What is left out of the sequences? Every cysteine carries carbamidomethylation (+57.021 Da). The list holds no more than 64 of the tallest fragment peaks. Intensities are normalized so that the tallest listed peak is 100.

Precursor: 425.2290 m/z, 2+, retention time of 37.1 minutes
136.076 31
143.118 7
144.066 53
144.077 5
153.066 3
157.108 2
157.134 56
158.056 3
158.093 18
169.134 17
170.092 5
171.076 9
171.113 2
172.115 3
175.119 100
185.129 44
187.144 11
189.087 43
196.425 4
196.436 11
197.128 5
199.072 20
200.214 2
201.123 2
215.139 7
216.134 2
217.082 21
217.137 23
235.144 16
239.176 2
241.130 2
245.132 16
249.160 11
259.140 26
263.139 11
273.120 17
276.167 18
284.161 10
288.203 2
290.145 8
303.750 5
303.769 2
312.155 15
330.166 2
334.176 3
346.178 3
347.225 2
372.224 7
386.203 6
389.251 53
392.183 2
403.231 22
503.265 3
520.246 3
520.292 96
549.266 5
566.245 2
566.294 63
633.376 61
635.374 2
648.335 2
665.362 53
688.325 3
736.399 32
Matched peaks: 175.119 is y1 | 276.167 is y2 | 389.251 is y3 | 520.292 is y4 | 633.376 is y5 | 217.082 is b2 | 330.166 is b3 | 157.108 is y1-H2O | 158.093 is y1-NH3 | 259.140 is y2-NH3 | 372.224 is y3-NH3 | 503.265 is y4-NH3 | 199.072 is b2-H2O | 312.155 is b3-H2O | 189.087 is a2 | 187.144 is int(TL-CO) | 197.128 is int(TL-H2O) | 215.139 is int(TL) | 217.137 is int(LM-CO) | 245.132 is int(LM) | 346.178 is int(TLM)
Peptide: DTLMITR
Conf.: 99%
Modifications: none
Error: +1.0 ppm
Intensity explained: 50%
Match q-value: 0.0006
Precursor neutral mass: 848.443 Da
Probable co-eluting peptide: LAVYIDR (2+), giving 185.129 is b2 | 290.145 is y2 | 403.231 is y3 | 566.294 is y4 | 665.362 is y5 | 736.399 is y6

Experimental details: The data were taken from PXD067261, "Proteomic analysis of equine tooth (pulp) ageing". Biological source: Equus caballus. Experimental condition: material: dental pulp of cheek tooth; extract: guanidine hydrochloride extract. Digestion protease: trypsin. Source instrument: Q Exactive HF.